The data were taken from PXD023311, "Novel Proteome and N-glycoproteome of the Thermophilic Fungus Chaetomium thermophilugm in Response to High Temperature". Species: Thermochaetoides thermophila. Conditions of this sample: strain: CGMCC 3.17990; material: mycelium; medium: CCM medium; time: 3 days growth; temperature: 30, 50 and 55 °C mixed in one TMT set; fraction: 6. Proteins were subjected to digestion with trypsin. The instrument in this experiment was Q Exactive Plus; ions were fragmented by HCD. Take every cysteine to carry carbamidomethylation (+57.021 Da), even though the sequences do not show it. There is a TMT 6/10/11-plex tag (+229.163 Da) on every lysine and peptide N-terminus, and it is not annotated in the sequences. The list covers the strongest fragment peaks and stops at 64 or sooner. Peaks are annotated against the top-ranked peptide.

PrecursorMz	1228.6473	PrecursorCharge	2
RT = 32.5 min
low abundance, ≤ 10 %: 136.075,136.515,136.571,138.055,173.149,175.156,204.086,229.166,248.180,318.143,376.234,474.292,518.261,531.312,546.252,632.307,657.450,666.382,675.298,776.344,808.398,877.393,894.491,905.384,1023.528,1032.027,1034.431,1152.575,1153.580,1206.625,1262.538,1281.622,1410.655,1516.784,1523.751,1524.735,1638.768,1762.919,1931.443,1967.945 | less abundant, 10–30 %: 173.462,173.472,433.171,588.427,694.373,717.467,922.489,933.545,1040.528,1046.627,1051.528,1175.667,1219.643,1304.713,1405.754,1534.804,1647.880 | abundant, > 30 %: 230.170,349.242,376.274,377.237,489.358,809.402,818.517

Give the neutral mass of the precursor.
2455.280 Da, where the mass equals 2 times (m/z − 1.00728).

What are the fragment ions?
376.274,y1 +K
489.358,y2 +L
588.427,y3 +V
717.467,y4 +E
818.517,y5 +T
933.545,y6 +D
1046.627,y7 +L
1175.667,y8 +E
1304.713,y9 +E
1405.754,y10 +T
1534.804,y11 +E
1647.880,y12 +I
1762.919,y13 +D
1040.528,y16++ +PGY
377.237,b1 +F
474.292,b2 +P
531.312,b3 +G
694.373,b4 +Y
809.402,b5 +D
922.489,b6 +I
1051.528,b7 +E
1152.575,b8 +T
1281.622,b9 +E
1410.655,b10 +E
1523.751,b11 +L
1638.768,b12 +D
1967.945,b15 +TEV
1516.784,y11-H2O
349.242,a1
666.382,a4
894.491,a6
1023.528,a7
1219.643,precursor-H2O++
318.143,int(PGY)
433.171,int(PGYD)
546.252,int(PGYDI)
675.298,int(PGYDIE)
136.075,Y immonium
230.170,tag ion

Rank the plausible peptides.
FPGYDIETEELDTEVLK (firm, 99%)

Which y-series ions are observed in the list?
y1, y2, y3, y4, y5, y6, y7, y8, y9, y10, y11, y12, y13 and y16.

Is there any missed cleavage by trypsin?
It has none.

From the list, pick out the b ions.
b1, b2, b3, b4, b5, b6, b7, b8, b9, b10, b11, b12 and b15.